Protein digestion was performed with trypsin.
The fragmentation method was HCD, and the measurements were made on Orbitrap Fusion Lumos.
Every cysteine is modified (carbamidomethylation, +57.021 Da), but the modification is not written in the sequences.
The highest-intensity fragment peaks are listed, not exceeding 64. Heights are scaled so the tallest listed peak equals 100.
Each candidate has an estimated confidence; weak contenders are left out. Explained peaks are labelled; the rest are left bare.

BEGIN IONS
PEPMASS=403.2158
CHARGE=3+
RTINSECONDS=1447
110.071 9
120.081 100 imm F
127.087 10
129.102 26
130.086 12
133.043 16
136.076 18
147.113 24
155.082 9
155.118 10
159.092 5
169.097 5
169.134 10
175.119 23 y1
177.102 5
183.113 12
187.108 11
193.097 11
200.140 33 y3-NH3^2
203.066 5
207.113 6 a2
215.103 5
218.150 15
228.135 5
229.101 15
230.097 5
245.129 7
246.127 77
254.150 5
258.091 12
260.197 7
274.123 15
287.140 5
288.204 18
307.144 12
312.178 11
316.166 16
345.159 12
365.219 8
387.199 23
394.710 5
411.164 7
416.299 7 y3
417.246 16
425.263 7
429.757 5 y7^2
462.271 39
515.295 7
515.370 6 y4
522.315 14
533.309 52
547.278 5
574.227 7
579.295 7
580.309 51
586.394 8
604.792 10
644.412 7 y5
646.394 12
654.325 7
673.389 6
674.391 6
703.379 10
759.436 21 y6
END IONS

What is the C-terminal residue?
Arginine, i.e. R.

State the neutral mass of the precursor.
Mass (neutral) 1206.626 Da, computed as (m/z − 1.00728) × 3.

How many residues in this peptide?
Its length is 10 residues.

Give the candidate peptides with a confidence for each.
1. FSDVDEVIKR - 98%

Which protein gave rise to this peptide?
Aldehyde dehydrogenase family 2 member B4, mitochondrial (ALDH2B4, Q9SU63), residues 447 to 456 (shared; other genes: 3).

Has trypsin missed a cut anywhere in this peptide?
Yes: after K9 (1 in all).

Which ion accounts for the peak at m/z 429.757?
The ion at m/z 429.757 is y7^2, corresponding to the last 7 residues (VDEVIKR), charge 2+.